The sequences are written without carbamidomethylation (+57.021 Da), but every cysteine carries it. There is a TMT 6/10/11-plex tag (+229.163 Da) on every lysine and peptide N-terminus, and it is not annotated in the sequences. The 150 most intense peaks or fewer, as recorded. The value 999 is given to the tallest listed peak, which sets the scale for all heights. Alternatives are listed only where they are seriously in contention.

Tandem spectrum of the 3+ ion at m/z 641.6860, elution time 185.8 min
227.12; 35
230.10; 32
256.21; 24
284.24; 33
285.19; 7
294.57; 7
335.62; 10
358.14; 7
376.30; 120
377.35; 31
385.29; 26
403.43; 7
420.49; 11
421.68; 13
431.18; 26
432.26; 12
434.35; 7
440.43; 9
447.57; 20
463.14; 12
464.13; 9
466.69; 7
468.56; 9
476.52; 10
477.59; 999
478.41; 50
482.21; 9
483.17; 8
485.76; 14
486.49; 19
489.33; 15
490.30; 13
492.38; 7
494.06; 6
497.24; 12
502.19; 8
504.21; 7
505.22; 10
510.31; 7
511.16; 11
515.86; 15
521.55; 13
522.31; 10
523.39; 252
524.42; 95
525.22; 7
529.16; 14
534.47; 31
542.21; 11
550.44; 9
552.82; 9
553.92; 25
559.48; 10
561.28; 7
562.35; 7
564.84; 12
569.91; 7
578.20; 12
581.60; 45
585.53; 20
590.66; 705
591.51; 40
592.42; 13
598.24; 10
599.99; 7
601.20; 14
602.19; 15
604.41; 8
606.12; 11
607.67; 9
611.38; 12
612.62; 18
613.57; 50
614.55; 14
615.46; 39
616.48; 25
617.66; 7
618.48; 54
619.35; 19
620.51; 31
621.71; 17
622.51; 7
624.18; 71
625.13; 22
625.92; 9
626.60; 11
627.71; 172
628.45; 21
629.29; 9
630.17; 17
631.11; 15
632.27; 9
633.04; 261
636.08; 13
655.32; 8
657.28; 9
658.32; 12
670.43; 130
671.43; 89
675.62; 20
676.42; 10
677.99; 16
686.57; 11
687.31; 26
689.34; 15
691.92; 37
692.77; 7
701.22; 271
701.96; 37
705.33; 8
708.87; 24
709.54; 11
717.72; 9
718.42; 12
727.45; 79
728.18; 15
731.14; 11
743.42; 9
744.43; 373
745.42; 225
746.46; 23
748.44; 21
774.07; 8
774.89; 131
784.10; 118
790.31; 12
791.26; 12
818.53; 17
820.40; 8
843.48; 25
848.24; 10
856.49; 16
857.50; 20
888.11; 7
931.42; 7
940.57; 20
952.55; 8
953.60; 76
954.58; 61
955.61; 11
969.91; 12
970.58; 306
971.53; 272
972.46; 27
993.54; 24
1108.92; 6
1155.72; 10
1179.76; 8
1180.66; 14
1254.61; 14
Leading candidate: ANSLEPEPWFFK [99%]
Mods: only the fixed ones; Theoretical neutral mass: 1922.0344 Da; Share of listed intensity explained: 60%; Bonds covered: 7 of 11; Protein match: Tyrosine-protein kinase Lck (LCK, P06239); Protein positions: 119-130; Precursor neutral mass: 1922.036 Da; Stretches of unproven order: A1-L4, P6-E7
Ions assigned: y1 at 376.30, y1 13C at 377.35, y5 2+ at 477.59, y2 at 523.39, y2 13C at 524.42, b8 2+ at 534.47, y7 2+ at 590.66, b4 at 615.46, b9-H2O 2+ at 618.48, b9 2+ at 627.71, y3 at 670.43, b10-H2O 2+ at 691.92, b10 2+ at 701.22, b5-NH3 at 727.45, b5 at 744.43, b5 13C at 745.42, b11 2+ at 774.89, y5 at 953.60, b7 at 970.58

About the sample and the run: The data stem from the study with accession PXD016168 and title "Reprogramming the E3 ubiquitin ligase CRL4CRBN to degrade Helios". The sample is from Homo sapiens. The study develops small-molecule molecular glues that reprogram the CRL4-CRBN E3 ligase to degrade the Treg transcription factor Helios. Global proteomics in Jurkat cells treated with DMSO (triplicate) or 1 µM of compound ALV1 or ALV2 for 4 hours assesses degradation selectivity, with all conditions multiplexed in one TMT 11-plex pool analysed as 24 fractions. Sample conditions: run type: fraction series; strain: Jurkat; material: cells; health: T-cell acute lymphoblastic leukemia cell line; time: 4 hours; tmt channels: vehicle (DMSO) x3, ALV1 1 µM, ALV2 1 µM; fraction: 9. Digested with trypsin. The peptide ions were fragmented by CID; the mass spectrometer was Orbitrap Fusion Lumos. Fragment tolerance: 0.5 m/z.